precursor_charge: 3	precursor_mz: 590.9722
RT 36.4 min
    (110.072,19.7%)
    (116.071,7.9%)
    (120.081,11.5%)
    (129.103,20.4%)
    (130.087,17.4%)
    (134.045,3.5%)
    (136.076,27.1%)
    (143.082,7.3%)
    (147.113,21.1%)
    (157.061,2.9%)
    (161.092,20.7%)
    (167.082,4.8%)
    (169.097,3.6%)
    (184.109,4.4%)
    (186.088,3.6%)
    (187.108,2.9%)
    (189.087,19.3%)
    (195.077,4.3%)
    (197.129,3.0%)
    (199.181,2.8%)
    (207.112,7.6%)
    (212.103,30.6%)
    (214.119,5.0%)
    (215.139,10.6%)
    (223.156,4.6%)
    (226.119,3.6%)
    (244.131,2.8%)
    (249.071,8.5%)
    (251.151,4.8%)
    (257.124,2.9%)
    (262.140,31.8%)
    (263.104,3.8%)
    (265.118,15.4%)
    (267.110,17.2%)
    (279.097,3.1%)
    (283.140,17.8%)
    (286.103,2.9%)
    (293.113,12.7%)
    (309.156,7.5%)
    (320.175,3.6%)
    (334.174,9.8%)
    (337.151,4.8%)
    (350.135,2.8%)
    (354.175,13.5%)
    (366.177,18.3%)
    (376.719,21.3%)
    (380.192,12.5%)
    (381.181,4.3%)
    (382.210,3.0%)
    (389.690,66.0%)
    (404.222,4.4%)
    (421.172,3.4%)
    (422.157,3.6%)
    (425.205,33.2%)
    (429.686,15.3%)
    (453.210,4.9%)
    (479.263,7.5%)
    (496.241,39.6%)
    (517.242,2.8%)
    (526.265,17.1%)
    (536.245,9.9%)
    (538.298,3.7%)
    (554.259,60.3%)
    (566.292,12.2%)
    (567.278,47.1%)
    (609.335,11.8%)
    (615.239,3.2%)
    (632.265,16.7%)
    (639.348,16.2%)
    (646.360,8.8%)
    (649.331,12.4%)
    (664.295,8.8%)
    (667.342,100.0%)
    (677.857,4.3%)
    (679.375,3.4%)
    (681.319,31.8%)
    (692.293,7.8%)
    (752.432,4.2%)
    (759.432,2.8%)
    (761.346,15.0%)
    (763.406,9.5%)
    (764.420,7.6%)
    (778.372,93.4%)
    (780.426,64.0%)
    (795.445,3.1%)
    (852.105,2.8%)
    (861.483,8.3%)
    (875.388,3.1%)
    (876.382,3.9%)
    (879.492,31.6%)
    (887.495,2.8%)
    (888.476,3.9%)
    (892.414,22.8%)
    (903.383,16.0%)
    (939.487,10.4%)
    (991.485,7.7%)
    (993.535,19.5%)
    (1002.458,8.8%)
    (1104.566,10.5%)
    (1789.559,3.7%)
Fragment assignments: 147.113 (y1), 262.140 (y2), 425.205 (y3), 496.241 (y4), 567.278 (y5), 681.319 (y6), 778.372 (y7), 389.690 (y7++), 892.414 (y8), 991.485 (y9), 1104.566 (y10), 609.335 (y11++), 677.857 (y12++), 189.087 (b2), 554.259 (b5), 667.342 (b6), 334.174 (b6++), 780.426 (b7), 879.492 (b8), 993.535 (b9), 129.103 (y1-H2O), 130.087 (y1-NH3), 244.131 (y2-H2O), 664.295 (y6-NH3), 761.346 (y7-NH3), 381.181 (y7-NH3++), 875.388 (y8-NH3), 536.245 (b5-H2O), 649.331 (b6-H2O), 861.483 (b8-H2O), 161.092 (a2), 526.265 (a5), 639.348 (a6), 752.432 (a7), 143.082 (int(AA)), 169.097 (int(SV-H2O)), 184.109 (int(NP-CO)), 186.088 (int(NA)), 187.108 (int(SV)), 212.103 (int(NP)), 214.119 (int(VN)), 223.156 (int(HI-CO)), 251.151 (int(HI)), 257.124 (int(NAA)), 267.110 (int(EH)), 279.097 (int(YD)), 283.140 (int(PNA)), 350.135 (int(AYD)), 354.175 (int(PNAA)), 366.177 (int(VEH)), 380.192 (int(EHI)), 421.172 (int(AAYD)), 453.210 (int(SVEH)), 479.263 (int(VEHI)), 517.242 (int(PNAAY)), 632.265 (int(PNAAYD)), 110.072 (H immonium), 136.076 (Y immonium)
Suggested sequence: TSVEHIIVNPNAAYDK (prob. 99%)
Mods: none | Precursor mass error: -0.0 ppm | Bond coverage: 13 of 15 | Source protein: Dynactin subunit 2 (DCTN2, Q13561) | Location: 41-56 | Order not fixed by the main ion series: T1-S2, V3-E4

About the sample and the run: Sample species: Homo sapiens. Fragmentation mode: HCD.